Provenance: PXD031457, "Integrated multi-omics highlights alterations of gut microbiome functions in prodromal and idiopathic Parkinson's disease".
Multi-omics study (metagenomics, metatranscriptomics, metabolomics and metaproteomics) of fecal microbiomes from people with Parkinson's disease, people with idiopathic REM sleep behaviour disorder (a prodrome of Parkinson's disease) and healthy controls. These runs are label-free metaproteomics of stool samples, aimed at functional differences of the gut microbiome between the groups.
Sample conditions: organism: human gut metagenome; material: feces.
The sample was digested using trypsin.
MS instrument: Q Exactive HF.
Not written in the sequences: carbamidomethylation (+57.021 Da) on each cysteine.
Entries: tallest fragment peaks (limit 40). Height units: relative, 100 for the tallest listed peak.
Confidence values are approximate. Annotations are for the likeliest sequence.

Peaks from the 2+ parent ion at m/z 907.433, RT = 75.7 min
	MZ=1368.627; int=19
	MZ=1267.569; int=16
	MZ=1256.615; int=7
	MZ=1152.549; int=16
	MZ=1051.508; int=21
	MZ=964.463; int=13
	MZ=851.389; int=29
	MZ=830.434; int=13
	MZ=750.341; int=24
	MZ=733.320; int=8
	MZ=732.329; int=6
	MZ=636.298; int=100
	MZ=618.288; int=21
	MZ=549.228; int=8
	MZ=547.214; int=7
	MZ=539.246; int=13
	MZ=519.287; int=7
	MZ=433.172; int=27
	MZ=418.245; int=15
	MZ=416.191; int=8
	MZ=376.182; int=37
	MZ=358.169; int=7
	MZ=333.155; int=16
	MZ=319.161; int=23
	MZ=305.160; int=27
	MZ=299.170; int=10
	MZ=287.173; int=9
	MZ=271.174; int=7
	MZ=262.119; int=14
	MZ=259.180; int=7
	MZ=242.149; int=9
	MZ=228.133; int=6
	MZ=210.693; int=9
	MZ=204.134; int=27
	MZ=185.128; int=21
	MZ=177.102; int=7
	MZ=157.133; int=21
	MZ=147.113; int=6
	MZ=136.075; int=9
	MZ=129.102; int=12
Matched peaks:
147.113  y1
204.134  y2
319.161  y3
376.182  y4
539.246  y5
636.298  y6
750.341  y7
851.389  y8
964.463  y9
1051.508  y10
1152.549  y11
1267.569  y12
1368.627  y13
185.128  b2
242.149  b3
299.170  b4
129.102  y1-H2O
358.169  y4-H2O
618.288  y6-H2O
732.329  y7-H2O
733.320  y7-NH3
157.133  a2
271.174  a4
262.119  int. GGF
333.155  int. AGGF
433.172  int. PYGD
136.075  imm Y
Putative IDs:
- IAGGFTDTSLTNPYGDGK (secure, 99%)
Elemental formula: C79H120N20O29 | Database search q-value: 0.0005 | Neutral mass: 1812.851 Da